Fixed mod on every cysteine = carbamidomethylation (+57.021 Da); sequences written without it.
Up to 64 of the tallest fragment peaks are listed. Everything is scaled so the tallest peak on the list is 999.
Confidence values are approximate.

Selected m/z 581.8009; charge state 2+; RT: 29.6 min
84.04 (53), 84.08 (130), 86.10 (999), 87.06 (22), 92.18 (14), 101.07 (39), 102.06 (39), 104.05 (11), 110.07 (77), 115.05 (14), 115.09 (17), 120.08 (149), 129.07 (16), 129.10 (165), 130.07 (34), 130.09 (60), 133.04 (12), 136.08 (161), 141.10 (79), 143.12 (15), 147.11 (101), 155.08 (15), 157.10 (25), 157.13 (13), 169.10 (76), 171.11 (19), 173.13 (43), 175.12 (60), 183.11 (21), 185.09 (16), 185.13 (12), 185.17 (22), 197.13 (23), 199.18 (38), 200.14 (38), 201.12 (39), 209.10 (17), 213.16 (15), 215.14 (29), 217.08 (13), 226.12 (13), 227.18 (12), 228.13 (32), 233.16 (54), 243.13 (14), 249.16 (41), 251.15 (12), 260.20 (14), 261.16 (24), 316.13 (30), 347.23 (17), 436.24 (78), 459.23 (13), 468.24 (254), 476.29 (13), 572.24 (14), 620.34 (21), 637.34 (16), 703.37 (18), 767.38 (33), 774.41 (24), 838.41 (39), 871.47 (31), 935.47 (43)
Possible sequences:
- GGIPAM(ox)SWSLK - 99%
Theoretical neutral mass: 1161.5852 Da
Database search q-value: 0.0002
Protein: Glutamate decarboxylase (gadB, B6EJL8)
Protein positions: 369-379
Species: Aliivibrio salmonicida
Order not fixed by the main ion series: S7-W8
Fragment annotation:
- y1, 147.11
- y2, 260.20
- y3, 347.23
- y5, 620.34
- y6, 767.38
- y7, 838.41
- y8, 935.47
- y8 2+, 468.24
- b2, 115.05
- b3, 228.13
- y1-H2O, 129.10
- y1-NH3, 130.09
- y6-CH4SO, 703.37
- y7-CH4SO, 774.41
- y8-CH4SO, 871.47
- y8-CH4SO 2+, 436.24
- y8-H2O 2+, 459.23
- a2, 87.06
- a3, 200.14
- internal-PA-CO, 141.10
- internal-GI-CO, 143.12
- internal-PA, 169.10
- internal-GI, 171.11
- internal-SL-CO, 173.13
- internal-SL-H2O, 183.11
- internal-SL, 201.12
- internal-PAM(ox), 316.13
- imm. K-NH3, 84.08
- imm. L/I, 86.10
- imm. M, 104.05

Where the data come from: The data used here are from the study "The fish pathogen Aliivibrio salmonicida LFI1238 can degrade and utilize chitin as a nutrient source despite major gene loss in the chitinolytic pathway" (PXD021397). This sample is of Aliivibrio salmonicida LFI1238 origin. Sample details: strain: LFI1238; medium: minimal medium with 1% beta-chitin as sole carbon source; time: mid-exponential phase. The enzyme used for digestion was trypsin. Acquisition: HCD on Q Exactive.